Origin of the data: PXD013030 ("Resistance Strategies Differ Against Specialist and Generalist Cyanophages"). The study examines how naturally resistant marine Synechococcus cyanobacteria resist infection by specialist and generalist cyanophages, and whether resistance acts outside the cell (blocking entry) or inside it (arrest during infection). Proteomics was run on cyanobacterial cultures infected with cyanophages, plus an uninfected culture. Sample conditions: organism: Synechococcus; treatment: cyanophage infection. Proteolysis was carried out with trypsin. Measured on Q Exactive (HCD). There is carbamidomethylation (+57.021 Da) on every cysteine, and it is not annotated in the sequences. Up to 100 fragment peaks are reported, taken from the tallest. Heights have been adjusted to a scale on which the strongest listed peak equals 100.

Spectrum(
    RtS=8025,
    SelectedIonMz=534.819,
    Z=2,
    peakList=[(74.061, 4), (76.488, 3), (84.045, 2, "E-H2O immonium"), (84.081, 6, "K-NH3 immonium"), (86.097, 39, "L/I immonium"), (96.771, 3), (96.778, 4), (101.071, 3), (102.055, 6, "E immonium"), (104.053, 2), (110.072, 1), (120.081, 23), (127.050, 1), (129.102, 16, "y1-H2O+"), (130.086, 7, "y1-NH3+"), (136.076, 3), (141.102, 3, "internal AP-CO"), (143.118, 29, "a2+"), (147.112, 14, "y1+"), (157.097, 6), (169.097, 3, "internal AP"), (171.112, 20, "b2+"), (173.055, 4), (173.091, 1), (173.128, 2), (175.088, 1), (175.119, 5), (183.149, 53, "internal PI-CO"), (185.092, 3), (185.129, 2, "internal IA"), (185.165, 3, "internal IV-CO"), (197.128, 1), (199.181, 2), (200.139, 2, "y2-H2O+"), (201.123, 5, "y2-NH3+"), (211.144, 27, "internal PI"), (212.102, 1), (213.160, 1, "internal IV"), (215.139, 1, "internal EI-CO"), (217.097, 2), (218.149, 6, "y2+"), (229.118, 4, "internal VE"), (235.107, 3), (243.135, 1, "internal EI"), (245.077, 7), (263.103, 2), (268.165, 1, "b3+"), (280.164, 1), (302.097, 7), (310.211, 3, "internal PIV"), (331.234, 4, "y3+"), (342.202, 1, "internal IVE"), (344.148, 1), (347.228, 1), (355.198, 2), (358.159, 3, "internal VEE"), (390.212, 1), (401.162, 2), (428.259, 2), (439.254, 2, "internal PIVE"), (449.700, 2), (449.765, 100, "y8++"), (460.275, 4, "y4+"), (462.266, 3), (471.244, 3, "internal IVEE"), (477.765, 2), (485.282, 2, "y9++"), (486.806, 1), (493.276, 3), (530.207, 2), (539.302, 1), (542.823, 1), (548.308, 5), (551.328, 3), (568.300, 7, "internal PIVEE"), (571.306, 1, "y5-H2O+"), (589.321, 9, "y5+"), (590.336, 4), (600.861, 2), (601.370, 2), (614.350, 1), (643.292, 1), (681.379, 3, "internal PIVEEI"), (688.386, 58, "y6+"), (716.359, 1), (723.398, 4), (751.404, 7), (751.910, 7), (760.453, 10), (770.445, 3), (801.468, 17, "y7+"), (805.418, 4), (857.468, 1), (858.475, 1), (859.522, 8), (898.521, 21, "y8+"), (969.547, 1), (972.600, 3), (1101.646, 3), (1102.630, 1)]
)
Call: VAPIVEEIAK
ID confidence: confident
Alternative assignments: none
Monoisotopic mass: 1067.6227 Da; Backbone bonds with an ion: 9 of 9; Measured neutral mass: 1067.623 Da; Peptide ends: one end was not made by the enzyme; Order taken from the database: none